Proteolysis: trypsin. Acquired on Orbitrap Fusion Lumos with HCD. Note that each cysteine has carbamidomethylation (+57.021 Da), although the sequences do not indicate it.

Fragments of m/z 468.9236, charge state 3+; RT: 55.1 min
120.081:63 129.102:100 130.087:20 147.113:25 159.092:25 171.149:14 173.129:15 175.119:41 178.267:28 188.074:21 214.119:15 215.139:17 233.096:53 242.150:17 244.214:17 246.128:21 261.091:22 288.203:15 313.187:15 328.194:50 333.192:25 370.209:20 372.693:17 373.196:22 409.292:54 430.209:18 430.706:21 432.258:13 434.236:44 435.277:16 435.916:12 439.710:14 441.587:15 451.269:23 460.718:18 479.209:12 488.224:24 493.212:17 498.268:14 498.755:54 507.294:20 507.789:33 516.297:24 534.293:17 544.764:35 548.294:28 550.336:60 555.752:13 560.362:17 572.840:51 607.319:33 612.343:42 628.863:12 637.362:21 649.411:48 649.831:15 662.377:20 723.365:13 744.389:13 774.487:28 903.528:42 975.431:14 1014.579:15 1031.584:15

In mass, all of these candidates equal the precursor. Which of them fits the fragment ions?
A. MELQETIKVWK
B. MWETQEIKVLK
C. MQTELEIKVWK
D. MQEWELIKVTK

Answer: A

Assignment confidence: almost certain
Interpreted peaks:
  129.10 y1-H2O
  130.09 y1-NH3
  147.11 y1
  159.09 Imm-W
  233.10 a2
  261.09 b2
  333.19 y2
  432.26 y3
  507.29 y8-H2O++
  507.79 y8-NH3++
  516.30 y8++
  560.36 y4
  572.84 y9++
  637.36 y10++
  774.49 y6
  903.53 y7
  1031.58 y8